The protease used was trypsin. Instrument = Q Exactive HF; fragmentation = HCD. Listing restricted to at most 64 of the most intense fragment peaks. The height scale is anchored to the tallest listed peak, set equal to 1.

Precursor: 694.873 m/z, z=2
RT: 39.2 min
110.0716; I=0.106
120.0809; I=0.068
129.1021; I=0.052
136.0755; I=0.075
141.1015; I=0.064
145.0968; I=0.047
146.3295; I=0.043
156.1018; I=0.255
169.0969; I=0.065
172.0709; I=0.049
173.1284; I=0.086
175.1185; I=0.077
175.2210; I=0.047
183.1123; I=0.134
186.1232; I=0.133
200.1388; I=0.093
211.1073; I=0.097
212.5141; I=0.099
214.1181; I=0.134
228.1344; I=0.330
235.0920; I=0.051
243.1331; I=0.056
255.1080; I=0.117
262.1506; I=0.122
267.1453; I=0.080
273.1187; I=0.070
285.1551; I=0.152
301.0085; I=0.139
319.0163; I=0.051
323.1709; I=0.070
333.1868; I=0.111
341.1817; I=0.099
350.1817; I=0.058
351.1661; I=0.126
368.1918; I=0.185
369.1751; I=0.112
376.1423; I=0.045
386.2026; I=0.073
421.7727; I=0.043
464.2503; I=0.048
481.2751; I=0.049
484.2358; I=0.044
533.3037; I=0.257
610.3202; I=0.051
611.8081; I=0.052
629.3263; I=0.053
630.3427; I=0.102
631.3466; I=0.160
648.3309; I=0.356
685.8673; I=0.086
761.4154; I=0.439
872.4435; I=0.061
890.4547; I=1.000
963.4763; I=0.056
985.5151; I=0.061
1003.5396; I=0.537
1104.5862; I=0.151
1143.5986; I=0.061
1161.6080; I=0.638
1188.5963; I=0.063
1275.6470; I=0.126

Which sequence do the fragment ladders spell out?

The precursor is at m/z 694.873, its charge is 2+, and its neutral mass is 1387.731 Da.

Here is the y series, read from the C-terminus and starting from water plus a proton (19.018):
y1 175.1185: +156.1007 = R
y2 262.1506: +87.0321 = S
y3 333.1868: +71.0362 = A
y 533.3037: +200.1169 = a gap consistent with L/I + S, or T + V
y 648.3309: +115.0272 = D
y 761.4154: +113.0845 = L/I
y 890.4547: +129.0393 = E
y 1003.5396: +113.0849 = L/I
y 1104.5862: +101.0466 = T
y 1161.6080: +57.0218 = G
y 1275.6470: +114.0390 = N
Last y ion to whole peptide (MH+): 113.09 = L/I

b ions, from the N-terminus, starting at a proton (1.007):
b2 228.1344: +227.1271 = a gap consistent with A + R, or L/I + N, or Q + V
b3 285.1551: +57.0207 = G
b4 386.2026: +101.0475 = T

Together the steps give LNGTLELD<gap 200.1169>ASR, with each open stretch written as its mass. L is written for L/I.

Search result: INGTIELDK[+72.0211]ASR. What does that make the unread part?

K[+72.0211] accounts for the 200.1169 gap (calc. 200.116).
The whole peptide comes to 1387.731 Da, against 1387.731 measured.

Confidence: highly likely
Assignments: NG internal (172.0709), y1 (175.1185), a2 (200.1388), b2-NH3 (211.1073), b2 (228.1344), IE internal (243.1331), NGT-H2O internal (255.1080), y2 (262.1506), b3-H2O (267.1453), NGT internal (273.1187), b3 (285.1551), y3 (333.1868), b4-H2O (368.1918), b4-NH3 (369.1751), b4 (386.2026), b5-H2O (481.2751), y4 (533.3037), b6-H2O (610.3202), y11-H2O(2+) (629.3263), y5 (648.3309), parent-H2O(2+) (685.8673), y6 (761.4154), y7-H2O (872.4435), y7 (890.4547), y8 (1003.5396), y9 (1104.5862), y10-H2O (1143.5986), y10 (1161.6080), y11 (1275.6470)